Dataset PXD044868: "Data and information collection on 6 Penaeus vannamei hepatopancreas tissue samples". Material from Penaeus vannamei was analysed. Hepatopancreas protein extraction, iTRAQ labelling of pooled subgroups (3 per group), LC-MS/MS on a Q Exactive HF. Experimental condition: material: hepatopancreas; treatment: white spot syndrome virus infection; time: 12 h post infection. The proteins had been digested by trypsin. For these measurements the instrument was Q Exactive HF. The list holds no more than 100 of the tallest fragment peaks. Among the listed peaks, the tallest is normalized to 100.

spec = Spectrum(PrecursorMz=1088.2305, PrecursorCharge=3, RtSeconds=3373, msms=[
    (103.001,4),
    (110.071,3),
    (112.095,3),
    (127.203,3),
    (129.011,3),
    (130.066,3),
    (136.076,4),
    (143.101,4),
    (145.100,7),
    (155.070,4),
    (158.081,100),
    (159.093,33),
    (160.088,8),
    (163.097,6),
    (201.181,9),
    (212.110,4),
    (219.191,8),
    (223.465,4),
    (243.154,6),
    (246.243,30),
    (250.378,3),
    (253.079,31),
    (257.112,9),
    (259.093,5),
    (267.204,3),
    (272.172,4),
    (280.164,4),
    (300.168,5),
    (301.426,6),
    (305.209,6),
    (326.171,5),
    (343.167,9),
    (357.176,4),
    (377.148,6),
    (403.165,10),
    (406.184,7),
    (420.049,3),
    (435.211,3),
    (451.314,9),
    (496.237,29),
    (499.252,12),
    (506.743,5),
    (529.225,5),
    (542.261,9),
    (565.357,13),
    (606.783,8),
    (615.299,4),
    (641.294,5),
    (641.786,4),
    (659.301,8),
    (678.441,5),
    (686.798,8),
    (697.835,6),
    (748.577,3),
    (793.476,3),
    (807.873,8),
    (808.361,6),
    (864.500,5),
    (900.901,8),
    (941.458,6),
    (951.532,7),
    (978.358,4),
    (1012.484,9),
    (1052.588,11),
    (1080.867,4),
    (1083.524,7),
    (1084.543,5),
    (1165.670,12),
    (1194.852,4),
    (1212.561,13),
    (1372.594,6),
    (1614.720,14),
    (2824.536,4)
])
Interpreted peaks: 451.314 y1, 565.357 y2, 678.441 y3, 793.476 y4, 864.500 y5, 951.532 y6, 1052.588 y7, 1165.670 y8, 941.458 b5, 1012.484 b6, 1083.524 b7, 1212.561 b8, 1372.594 b9, 1614.720 b11, 403.165 internal-EC[+57.0215]L, 136.076 imm(Y), 159.093 imm(W), 305.209 tag ion
Best hit: [+304.2054]-YSEEQAAEC[+57.0215]LEWIAIITSADINK[+304.2054], 0.99
Formula: C130[13C]14H228N34[15N]2O47S | Monoisotopic mass: 3261.6689 Da | Explained intensity: 27% | Protein match: Transgelin (C7M84_013682, A0A423U9T8) | Organism: Penaeus vannamei | Neutral mass: 3261.670 Da | Order taken from the database: Y1-Q5, L10-E11, W12-I15